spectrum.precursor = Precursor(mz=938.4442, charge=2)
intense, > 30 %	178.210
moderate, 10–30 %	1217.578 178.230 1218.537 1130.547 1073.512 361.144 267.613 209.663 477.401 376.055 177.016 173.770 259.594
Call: MAAAGGTVSGPSSAC[Carbamidomethyl]K[GG]PGR
Confidence: weak
Labelled peaks: y9 1073.51 | y10 1130.55 | y11 1217.58

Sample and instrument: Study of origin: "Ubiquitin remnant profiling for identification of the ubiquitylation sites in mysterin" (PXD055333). Species: Homo sapiens. The peptides come from proteins digested with trypsin. How were the spectra acquired? On Orbitrap Fusion Lumos, using HCD.